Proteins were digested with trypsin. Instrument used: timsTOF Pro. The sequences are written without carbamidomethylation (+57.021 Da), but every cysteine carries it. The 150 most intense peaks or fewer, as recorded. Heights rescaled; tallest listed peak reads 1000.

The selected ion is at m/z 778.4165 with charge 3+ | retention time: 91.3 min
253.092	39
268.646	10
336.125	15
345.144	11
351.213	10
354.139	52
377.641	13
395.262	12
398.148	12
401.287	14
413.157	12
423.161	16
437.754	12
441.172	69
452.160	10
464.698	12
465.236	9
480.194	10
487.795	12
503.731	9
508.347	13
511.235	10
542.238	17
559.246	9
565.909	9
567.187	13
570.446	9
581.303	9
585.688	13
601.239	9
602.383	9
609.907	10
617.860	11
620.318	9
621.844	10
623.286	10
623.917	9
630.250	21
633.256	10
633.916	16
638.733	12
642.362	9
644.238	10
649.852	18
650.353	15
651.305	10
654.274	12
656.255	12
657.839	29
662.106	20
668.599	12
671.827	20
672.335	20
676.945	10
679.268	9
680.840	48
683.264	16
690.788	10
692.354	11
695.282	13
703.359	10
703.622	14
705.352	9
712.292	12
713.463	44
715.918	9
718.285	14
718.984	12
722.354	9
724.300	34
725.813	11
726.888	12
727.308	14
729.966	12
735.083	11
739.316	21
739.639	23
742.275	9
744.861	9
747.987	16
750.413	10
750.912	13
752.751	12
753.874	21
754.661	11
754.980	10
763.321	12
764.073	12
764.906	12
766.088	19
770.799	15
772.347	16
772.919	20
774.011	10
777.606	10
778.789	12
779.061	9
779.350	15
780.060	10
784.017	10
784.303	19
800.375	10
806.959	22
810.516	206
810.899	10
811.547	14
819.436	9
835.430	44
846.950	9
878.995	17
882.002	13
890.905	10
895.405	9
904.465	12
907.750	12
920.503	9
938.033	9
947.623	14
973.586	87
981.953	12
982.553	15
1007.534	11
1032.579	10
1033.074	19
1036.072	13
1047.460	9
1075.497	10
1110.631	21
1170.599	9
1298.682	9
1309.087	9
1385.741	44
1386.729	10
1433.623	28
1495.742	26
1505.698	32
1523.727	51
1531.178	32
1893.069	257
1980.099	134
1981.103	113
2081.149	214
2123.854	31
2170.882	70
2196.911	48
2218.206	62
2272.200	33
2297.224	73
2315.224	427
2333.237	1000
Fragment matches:
- b2, 253.092
- b3-H2O, 336.125
- b3, 354.139
- int PLAL, 395.262
- y3, 401.287
- int SGMH, 413.157
- b4-H2O, 423.161
- b4, 441.172
- int PLALI, 508.347
- y11^2, 649.852
- y11^2 M+1, 650.353
- b6, 651.305
- b13-H2O^2, 671.827
- b13-H2O^2 M+1, 672.335
- b13^2, 680.840
- y6, 713.463
- y7, 810.516
- b15^2, 810.899
- b8, 835.430
- y17-H2O^2, 938.033
- y8, 973.586
- y9, 1110.631
- y12, 1385.741
- b14-H2O, 1505.698
- b14, 1523.727
- y17, 1893.069
- y18, 1980.099
- y18 M+1, 1981.103
- y19, 2081.149
- y20, 2218.206
- precursor, 2333.237
Assignment: DHTSPLALISGMHYPLAQLIR
ID confidence: confident
Other contenders: nothing close
Modifications: none
Theoretical neutral mass: 2332.2362 Da
Error: -3.6 ppm
Bond coverage: 13 of 20
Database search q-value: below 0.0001
Precursor neutral mass: 2332.228 Da
Order taken from the database: P5-L6, A7-L8, G11-M12, L16-Q18, L19-R21